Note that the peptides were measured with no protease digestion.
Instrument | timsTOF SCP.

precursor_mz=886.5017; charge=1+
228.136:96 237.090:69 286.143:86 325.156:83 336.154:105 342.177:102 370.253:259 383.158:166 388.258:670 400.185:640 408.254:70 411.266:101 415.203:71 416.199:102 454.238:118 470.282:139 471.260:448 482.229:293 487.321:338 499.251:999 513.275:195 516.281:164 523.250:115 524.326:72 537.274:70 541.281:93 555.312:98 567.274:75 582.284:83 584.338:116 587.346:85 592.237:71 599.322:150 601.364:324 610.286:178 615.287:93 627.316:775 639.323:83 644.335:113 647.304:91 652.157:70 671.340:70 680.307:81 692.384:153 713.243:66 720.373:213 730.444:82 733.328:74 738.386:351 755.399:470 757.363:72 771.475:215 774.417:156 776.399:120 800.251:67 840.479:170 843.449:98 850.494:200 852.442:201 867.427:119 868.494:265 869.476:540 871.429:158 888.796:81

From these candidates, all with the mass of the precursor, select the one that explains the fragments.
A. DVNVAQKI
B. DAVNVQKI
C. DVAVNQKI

Choose B, DAVNVQKI.

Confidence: 99%
Assignments: y(3) = 388.258 | y(4) = 487.321 | y(5) = 601.364 | y(7) = 771.475 | b(3) = 286.143 | b(4) = 400.185 | b(5) = 499.251 | b(6) = 627.316 | b(7) = 755.399 | y(4)-NH3 = 470.282 | y(5)-NH3 = 584.338 | b(4)-NH3 = 383.158 | b(5)-NH3 = 482.229 | b(6)-NH3 = 610.286 | b(7)-NH3 = 738.386 | a(5) = 471.260 | a(6) = 599.322 | prec-H2O = 868.494 | prec-NH3 = 869.476 | int VQ = 228.136 | int NVQ = 342.177